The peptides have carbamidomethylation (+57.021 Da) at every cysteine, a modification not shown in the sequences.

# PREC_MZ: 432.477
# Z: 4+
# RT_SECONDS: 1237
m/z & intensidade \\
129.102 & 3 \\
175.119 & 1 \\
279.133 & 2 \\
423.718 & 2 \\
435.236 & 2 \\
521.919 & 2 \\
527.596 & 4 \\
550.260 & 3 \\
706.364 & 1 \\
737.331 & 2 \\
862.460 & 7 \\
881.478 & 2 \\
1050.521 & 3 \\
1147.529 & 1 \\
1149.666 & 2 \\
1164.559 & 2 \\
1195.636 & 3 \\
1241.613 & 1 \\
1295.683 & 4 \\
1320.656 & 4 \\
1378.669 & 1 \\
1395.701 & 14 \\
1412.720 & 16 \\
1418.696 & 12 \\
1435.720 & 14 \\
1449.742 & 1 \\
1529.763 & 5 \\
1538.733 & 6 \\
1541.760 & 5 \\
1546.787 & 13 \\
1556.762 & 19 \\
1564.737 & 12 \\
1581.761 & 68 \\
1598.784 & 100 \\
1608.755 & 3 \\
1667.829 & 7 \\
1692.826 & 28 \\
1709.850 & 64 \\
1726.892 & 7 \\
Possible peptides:
  KGEHRQERRDRPY, 99%
Modifications: none | Chemical formula: C71H115N29O22 | Share of listed intensity explained: 49% | Protein match: RNA-binding protein EWS (EWSR1, Q01844) | Neutral mass: 1725.879 Da
Fragment annotation:
| m/z | ion |
|---|---|
| 1598.784 | y12 |
| 1581.761 | y12-NH3 |
| 1412.720 | y10 |
| 1395.701 | y10-NH3 |
| 862.460 | y6 |
| 1541.760 | y11 |
| 550.260 | y4 |
| 435.236 | y3 |
| 279.133 | y2 |
| 706.364 | y5 |

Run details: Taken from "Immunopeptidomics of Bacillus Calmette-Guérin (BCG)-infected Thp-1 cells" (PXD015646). PMA-differentiated THP-1 cells infected with BCG-GFP; lysis, immunoprecipitation with W6/32 (HLA class I), acid elution, RP-HPLC cleanup into two pooled fractions (odd/even); nanoLC-MS/MS on Orbitrap Fusion Lumos, HCD, searched with no enzyme specificity. Sample conditions: organism: Homo sapiens infected with Mycobacterium bovis BCG; strain: THP-1; material: macrophage-like cells (PMA-differentiated); treatment: infection with BCG-GFP; extract: HLA class I-bound peptides (W6/32 immunoprecipitation); fraction: pooled odd HPLC fractions. Digestion protocol: none (no protease). Acquisition instrument: Orbitrap Fusion Lumos.